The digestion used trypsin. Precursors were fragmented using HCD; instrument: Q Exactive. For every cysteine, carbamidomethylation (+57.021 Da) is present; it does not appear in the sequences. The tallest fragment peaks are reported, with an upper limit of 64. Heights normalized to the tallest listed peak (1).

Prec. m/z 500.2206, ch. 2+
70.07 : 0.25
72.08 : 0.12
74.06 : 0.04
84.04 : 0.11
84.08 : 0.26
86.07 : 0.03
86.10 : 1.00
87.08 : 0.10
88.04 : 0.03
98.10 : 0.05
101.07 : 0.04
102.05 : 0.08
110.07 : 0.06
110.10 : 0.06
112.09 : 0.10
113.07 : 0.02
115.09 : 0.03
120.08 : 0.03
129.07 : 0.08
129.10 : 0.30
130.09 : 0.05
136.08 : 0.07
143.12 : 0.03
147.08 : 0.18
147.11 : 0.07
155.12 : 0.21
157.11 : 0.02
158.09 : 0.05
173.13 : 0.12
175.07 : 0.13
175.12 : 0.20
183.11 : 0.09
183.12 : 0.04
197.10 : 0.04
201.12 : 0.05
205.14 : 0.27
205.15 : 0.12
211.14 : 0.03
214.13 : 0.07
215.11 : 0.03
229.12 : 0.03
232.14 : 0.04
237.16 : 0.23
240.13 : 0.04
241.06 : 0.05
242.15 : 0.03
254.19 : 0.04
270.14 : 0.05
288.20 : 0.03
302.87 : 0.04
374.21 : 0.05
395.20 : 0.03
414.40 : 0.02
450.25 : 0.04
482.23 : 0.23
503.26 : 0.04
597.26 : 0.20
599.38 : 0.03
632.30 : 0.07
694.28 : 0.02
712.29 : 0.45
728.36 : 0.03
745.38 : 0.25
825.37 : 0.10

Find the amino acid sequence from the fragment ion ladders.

Precursor neutral mass is 998.427 Da (m/z 500.2206, charge state 2+).

y ladder (C-terminus first), start = water + proton (19.018):
y1 175.12: +156.10 = R
y2 232.14: +57.02 = G
y3 395.20: +163.06 = Y
y4 482.23: +87.03 = S
y5 597.26: +115.03 = D
y6 712.29: +115.03 = D
y7 825.37: +113.08 = L/I
Step from the final y ion to the whole peptide (MH+): 174.06 = a gap consistent with S + S

These steps get as far as (174.06 Da)LDDSYGR, leaving the gaps open. I and L are not distinguished.

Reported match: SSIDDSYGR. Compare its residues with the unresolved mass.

174.06 = SS (calculated 174.064)
Peptide mass: 998.431 Da (calculated).

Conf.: 99%
Fragment assignments:
Imm-L/I: 86.10
y6+: 712.29
y4+: 482.23
y1+: 175.12
y5+: 597.26
a2+: 147.08
b2+: 175.07
int SI-CO: 173.13
y7+: 825.37
Imm-R-NH3: 112.09
int SI-H2O: 183.11
Imm-Y: 136.08
y2-H2O+: 214.13
int SI: 201.12
b3-H2O+: 270.14
y1-NH3+: 158.09
y2+: 232.14
y2-NH3+: 215.11
y3+: 395.20
Imm-D: 88.04
int ID: 229.12
y1-H2O+: 157.11
y6-H2O+: 694.28